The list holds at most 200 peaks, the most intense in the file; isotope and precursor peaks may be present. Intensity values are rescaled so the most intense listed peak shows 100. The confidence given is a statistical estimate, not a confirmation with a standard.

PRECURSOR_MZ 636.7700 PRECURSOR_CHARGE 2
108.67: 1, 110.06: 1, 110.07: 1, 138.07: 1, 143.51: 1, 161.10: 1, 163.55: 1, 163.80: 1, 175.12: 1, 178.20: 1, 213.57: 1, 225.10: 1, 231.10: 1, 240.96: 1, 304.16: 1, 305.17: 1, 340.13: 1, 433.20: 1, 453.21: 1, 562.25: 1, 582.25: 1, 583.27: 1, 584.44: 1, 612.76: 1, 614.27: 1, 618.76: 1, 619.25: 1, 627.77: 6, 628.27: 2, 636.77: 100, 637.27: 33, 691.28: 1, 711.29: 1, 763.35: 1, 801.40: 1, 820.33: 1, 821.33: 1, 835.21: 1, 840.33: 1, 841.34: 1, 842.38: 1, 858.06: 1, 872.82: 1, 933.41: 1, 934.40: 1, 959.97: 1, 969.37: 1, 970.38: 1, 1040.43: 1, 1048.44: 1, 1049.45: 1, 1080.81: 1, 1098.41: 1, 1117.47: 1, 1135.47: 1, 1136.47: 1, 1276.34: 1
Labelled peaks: 175.12 (y1 +R), 304.16 (y2 +E), 433.20 (y3 +E), 562.25 (y4 +E), 691.28 (y5 +E), 820.33 (y6 +E), 933.41 (y7 +L), 1048.44 (y8 +D), 1135.47 (y9 +S), 225.10 (b2 +HS), 340.13 (b3 +D), 453.21 (b4 +L), 582.25 (b5 +E), 711.29 (b6 +E), 840.33 (b7 +E), 969.37 (b8 +E), 1098.41 (b9 +E), 1117.47 (y9-H2O), 627.77 (precursor-H2O++), 636.77 (precursor++), 110.07 (immonium H), 628.27 (precursor-H2O++ iso1), 637.27 (precursor++ iso1), 821.33 (y6 iso1), 970.38 (b8 iso1), 1049.45 (y8 iso1), 1136.47 (y9 iso1)
Potential peptides:
  HSDLEEEEER, probability 0.99
Elemental formula: C50H77N15O24
Error: -0.9 ppm
Matched intensity: 99%
Residues the ladder does not order: none

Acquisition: Sample details: run type: standard. Note that fragmentation was by HCD. Source: synthetic peptides.